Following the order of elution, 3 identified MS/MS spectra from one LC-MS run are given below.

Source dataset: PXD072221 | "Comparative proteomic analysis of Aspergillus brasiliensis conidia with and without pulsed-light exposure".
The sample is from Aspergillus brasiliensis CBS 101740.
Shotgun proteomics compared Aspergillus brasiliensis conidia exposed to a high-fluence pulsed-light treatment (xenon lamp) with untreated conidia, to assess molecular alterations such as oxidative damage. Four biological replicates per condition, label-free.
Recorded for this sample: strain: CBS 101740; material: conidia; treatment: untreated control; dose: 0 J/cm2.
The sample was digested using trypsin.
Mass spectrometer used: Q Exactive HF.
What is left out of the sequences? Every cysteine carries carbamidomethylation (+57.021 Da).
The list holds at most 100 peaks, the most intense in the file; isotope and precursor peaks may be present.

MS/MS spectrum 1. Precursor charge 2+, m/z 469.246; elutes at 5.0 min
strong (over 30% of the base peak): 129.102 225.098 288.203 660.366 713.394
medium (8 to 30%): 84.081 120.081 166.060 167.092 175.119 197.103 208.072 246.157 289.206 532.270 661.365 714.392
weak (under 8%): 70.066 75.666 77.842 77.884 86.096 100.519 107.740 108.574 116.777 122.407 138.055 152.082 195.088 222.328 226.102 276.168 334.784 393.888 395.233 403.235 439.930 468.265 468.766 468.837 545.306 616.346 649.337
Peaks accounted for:
175.119	y(1)
246.157	y(2)
545.306	y(5)
616.346	y(6)
713.394	y(7)
225.098	b(2)
197.103	a(2)
70.066	immonium P
86.096	immonium L/I
226.102	b(2) iso1
714.392	y(7) iso1
Peptide: SHPAGIEAR
ID confidence: very high
Runners-up: none found
Chemical formula: C39H64N14O13
Protein's organism: Aspergillus brasiliensis
Order not shown by the fragments: S1-H2, G5-E7

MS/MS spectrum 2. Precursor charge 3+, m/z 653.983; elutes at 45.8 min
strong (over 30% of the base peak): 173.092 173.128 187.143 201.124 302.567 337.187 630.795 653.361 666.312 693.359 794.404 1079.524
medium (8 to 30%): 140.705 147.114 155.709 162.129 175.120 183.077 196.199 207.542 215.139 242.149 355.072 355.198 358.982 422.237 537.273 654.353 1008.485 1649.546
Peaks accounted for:
147.114	y(1)
422.237	y(3)
537.273	y(4)
693.359	y(6)
794.404	y(7)
1008.485	y(9)
630.795	y(11) 2+
666.312	y(12) 2+
183.077	b(2)-H2O
173.092	a(2)
Peptide: EASIEVAHDDVTGVDFQK
ID confidence: high
Runners-up: none found
Chemical formula: C84H130N22O32
Protein's organism: Aspergillus brasiliensis
Order not shown by the fragments: E1-V6, H8-D9, D10-V11, G13-V14, F16-Q17

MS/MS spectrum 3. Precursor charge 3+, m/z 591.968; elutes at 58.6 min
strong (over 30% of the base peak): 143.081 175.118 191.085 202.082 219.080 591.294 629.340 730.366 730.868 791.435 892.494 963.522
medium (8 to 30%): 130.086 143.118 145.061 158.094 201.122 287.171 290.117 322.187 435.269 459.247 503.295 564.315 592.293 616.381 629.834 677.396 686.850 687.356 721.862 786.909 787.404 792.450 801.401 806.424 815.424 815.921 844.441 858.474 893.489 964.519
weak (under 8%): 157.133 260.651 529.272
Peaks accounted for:
175.118	y(1)
459.247	y(3)
730.366	y(5)
629.340	y(10) 2+
686.850	y(11) 2+
786.909	y(13) 2+
815.424	y(14) 2+
145.061	b(2)
202.082	b(3)
158.094	y(1)-NH3
721.862	y(12)-NH3 2+
806.424	y(14)-H2O 2+
687.356	y(11) 2+ iso1
787.404	y(13) 2+ iso1
815.921	y(14) 2+ iso1
Peptide: SGGLSDATEILRDFHR
ID confidence: high
Runners-up: none found
Chemical formula: C75H120N24O26
Protein's organism: Aspergillus brasiliensis
Order not shown by the fragments: S1-G2, L4-S5, A7-L11, R12-D13, F14-H15